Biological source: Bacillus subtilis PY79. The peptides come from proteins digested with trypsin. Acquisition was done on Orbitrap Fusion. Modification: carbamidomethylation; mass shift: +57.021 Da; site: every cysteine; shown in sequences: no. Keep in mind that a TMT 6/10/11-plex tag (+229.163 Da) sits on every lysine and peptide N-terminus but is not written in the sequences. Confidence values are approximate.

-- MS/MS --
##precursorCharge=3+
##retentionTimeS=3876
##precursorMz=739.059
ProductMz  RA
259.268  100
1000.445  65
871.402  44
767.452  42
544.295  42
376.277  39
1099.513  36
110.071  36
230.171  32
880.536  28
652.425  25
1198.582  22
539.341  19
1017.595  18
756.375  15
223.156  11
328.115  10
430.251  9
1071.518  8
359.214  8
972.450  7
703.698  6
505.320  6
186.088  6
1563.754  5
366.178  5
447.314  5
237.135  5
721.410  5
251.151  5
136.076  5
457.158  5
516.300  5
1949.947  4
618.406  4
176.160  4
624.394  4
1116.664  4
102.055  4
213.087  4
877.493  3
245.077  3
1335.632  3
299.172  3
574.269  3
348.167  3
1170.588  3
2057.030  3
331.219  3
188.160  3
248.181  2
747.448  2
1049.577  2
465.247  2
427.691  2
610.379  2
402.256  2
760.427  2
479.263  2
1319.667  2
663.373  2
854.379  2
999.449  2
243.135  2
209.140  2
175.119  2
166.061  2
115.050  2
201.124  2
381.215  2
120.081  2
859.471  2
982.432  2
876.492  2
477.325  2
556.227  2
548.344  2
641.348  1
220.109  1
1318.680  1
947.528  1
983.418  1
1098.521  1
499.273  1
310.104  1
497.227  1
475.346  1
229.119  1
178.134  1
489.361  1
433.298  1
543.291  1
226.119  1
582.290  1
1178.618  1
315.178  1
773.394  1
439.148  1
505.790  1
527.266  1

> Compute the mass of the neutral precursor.
2214.155 Da, from (m/z − 1.00728) × 3.

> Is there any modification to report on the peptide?
Yes, this peptide has deamidation on N5.

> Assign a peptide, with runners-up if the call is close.
EANPN(deam)DEVVHIDLYK, confident, 99%

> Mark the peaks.
102.06 imm E
110.07 imm H
136.08 imm Y
186.09 int(AN)
201.12 int(EV-CO)
209.14 int(VH-CO)
213.09 int(PN(deam))
223.16 int(HI-CO)
229.12 int(EV)
230.17 cleaved tag
237.14 int(VH)
245.08 int(DE)
251.15 int(HI)
328.12 int(PN(deam)D)
331.22 a1
359.21 b1
366.18 int(HID)
376.28 y1
402.26 a2
430.25 b2
457.16 int(PN(deam)DE)
465.25 int(EVVH)
479.26 int(HIDL)
516.30 a3
527.27 b3-NH3
539.34 y2
544.30 b3
556.23 int(PN(deam)DEV)
641.35 b4
652.43 y3
756.38 b5
767.45 y4
854.38 b6-NH3
871.40 b6
880.54 y5
972.45 a7
982.43 b7-H2O
983.42 b7-NH3
1000.45 b7
1017.60 y6
1071.52 a8
1099.51 b8
1116.66 y7
1170.59 a9
1198.58 b9
1335.63 b10
1563.75 b12